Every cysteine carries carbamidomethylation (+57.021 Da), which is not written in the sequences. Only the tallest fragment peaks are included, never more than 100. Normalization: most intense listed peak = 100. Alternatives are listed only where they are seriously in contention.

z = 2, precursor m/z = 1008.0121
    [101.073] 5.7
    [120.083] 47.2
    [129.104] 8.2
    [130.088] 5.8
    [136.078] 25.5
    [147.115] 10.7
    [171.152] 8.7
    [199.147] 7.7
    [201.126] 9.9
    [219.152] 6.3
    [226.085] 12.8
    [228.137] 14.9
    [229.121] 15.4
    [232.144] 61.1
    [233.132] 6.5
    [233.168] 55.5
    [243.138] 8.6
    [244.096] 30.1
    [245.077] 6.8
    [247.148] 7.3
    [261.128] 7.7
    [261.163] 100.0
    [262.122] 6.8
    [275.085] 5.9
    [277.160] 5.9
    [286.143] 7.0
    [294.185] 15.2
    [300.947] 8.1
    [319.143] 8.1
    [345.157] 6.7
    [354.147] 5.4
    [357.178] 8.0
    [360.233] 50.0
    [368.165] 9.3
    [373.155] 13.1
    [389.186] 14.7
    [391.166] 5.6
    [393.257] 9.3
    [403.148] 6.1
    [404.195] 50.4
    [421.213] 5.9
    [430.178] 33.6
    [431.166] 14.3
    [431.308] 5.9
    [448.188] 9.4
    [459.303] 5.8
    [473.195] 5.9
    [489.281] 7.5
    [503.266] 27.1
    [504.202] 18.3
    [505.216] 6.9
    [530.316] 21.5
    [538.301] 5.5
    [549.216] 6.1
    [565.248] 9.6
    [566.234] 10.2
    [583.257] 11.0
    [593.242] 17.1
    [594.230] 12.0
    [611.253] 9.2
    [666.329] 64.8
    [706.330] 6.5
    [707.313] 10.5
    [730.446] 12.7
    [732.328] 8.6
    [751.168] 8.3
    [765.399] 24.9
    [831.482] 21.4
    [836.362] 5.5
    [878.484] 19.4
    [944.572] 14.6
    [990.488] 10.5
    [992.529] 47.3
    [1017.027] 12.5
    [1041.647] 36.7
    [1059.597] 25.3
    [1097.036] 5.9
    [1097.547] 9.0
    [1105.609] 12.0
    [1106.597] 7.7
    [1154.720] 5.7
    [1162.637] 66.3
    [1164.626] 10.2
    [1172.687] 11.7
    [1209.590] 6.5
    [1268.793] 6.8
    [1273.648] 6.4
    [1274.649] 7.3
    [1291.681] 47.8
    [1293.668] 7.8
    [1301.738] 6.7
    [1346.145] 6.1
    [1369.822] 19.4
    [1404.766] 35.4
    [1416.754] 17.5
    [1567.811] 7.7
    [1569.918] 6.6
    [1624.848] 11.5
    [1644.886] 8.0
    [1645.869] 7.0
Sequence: ENFGYLEGINLVYVGDGR
P(correct): 0.99
Monoisotopic mass: 2013.9796 Da | Mass error: +14.9 ppm | Explained intensity: 49% | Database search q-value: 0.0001 | Source protein: Ornithine carbamoyltransferase (argF, A0AAW9K323) | Residues: 149-166 | Species: Carnobacterium maltaromaticum
Annotated peaks: 232.14 = y2 | 404.20 = y4 | 503.27 = y5 | 666.33 = y6 | 765.40 = y7 | 878.48 = y8 | 992.53 = y9 | 1105.61 = y10 | 1162.64 = y11 | 1291.68 = y12 | 1404.77 = y13 | 1624.85 = y15 | 244.10 = b2 | 391.17 = b3 | 448.19 = b4 | 611.25 = b5 | 1274.65 = y12-NH3 | 226.09 = b2-H2O | 373.16 = b3-H2O | 430.18 = b4-H2O | 431.17 = b4-NH3 | 593.24 = b5-H2O | 594.23 = b5-NH3 | 706.33 = b6-H2O | 707.31 = b6-NH3 | 836.36 = b7-NH3 | 583.26 = a5 | 228.14 = internal IN | 243.14 = internal LE | 262.12 = internal NF | 277.16 = internal YL | 319.14 = internal NFG | 368.17 = internal FGY | 120.08 = F immonium | 136.08 = Y immonium

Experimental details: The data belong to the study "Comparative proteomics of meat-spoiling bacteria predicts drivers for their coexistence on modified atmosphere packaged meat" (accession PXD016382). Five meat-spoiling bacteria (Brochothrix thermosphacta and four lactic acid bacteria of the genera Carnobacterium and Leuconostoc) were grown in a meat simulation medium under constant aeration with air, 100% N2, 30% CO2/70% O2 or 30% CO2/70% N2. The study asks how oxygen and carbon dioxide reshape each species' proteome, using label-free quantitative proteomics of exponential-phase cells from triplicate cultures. Experimental condition: material: bacterial cells; medium: meat simulation medium; time: exponential growth phase. The digest was prepared with trypsin. Acquisition details: instrument Q Exactive HF-X, fragmentation HCD.